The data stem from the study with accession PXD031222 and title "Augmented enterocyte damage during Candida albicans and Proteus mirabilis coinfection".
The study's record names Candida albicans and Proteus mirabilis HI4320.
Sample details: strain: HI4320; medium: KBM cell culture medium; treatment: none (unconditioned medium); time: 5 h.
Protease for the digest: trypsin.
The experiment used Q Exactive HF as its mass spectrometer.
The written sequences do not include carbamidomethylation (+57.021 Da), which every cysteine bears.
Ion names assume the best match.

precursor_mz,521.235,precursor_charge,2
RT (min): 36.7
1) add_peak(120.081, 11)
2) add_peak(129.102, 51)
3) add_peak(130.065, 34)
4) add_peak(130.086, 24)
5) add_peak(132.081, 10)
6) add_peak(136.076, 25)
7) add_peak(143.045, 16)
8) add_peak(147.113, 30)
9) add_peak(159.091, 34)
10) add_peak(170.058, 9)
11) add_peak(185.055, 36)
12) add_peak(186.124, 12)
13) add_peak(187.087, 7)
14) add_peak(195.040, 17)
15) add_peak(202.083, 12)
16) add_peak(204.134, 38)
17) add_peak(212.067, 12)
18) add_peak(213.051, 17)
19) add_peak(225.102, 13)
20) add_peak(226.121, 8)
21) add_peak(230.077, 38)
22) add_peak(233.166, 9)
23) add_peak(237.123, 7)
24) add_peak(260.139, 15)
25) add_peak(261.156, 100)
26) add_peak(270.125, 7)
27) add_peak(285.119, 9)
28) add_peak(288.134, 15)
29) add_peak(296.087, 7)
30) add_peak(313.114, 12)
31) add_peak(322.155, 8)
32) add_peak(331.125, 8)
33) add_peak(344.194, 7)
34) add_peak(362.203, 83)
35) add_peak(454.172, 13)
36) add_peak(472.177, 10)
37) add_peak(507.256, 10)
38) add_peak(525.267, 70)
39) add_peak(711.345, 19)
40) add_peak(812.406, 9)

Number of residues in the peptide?
Residues: 9.

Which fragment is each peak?
129.102: y1-H2O, 130.086: y1-NH3, 136.076: imm Y, 147.113: y1, 159.091: imm W, 186.124: y2-H2O, 202.083: a2, 204.134: y2, 212.067: b2-H2O, 213.051: b2-NH3, 230.077: b2, 260.139: int TW-CO, 261.156: y3, 270.125: int TW-H2O, 288.134: int TW, 313.114: b3-H2O, 331.125: b3, 344.194: y4-H2O, 362.203: y4, 507.256: y5-H2O, 525.267: y5, 711.345: y6

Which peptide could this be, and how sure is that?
{"DNTWYTGGK": "99%"}

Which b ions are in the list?
b2 and b3.

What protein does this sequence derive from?
Outer membrane protein A (ompA, B4EVD6, Proteus mirabilis), residues 25 to 33.

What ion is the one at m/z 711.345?
The peak at m/z 711.345 is assigned to y6, which represents the last 6 residues (WYTGGK), charge 1+.